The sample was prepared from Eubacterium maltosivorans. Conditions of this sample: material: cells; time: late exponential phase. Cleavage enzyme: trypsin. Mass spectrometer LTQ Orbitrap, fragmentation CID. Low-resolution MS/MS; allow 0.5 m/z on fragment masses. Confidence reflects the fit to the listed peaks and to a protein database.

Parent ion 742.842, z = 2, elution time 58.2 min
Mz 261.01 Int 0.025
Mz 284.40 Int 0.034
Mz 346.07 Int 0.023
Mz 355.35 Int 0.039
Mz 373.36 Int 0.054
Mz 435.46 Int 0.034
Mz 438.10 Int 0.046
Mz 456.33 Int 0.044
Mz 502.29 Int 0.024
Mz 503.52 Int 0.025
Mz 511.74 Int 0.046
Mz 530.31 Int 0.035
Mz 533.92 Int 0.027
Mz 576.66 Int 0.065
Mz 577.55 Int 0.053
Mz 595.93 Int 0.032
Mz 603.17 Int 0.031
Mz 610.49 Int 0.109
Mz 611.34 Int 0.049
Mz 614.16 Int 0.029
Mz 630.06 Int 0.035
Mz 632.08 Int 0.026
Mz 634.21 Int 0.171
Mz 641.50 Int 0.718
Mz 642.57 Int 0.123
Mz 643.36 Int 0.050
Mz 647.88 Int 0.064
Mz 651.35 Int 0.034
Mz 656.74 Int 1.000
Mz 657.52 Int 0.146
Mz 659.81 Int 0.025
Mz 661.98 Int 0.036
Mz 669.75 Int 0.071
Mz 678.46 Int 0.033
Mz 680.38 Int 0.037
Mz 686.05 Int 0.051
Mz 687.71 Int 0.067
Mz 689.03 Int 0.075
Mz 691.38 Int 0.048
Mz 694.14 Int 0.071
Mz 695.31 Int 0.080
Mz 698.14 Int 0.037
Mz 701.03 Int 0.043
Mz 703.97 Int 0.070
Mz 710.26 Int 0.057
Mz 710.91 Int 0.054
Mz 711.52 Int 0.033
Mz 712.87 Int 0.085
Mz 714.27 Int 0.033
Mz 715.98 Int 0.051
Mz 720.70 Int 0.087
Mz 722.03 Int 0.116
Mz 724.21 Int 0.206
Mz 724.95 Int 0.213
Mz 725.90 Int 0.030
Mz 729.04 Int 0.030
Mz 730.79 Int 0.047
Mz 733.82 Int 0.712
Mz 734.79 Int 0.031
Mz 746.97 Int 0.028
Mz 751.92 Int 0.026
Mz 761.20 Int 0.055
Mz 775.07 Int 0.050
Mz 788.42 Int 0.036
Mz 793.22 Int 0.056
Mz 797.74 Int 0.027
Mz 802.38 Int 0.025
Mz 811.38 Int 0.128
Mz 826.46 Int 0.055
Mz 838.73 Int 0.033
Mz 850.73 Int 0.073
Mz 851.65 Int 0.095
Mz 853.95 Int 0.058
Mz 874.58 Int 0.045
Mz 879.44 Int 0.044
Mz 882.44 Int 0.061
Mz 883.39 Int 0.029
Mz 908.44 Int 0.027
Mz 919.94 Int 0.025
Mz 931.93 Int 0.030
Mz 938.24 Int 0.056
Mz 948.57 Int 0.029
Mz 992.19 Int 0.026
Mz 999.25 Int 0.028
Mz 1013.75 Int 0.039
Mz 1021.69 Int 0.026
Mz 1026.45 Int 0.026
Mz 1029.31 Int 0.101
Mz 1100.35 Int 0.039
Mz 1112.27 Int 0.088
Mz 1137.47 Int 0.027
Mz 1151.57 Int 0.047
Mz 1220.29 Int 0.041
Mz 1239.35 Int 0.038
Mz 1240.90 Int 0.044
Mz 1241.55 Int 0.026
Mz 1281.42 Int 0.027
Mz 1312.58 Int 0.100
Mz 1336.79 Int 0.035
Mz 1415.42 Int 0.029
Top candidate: ATPDAFATYC(pam)EPK
Probability correct: 0.99
Could also be: none
Mods: propionamide on C10
Theoretical neutral mass: 1483.6653 Da
Matched intensity: 33%
Bond coverage: 9 of 12
Protein's organism: Eubacterium maltosivorans
Observed mass: 1483.669 Da
Residues the ladder does not order: A1-T2, P3-D4, P12-K13
Fragment assignments:
y11++ 656.74
parent-H2O++ 733.82
y6 811.38
y8 1029.31
y11 1312.58
b10 1112.27
y7 882.44
y5 710.26
y6-H2O 793.22
b9 938.24
b5-H2O 438.10
y9 1100.35
b6 603.17
y7 13C 883.39
b11 1241.55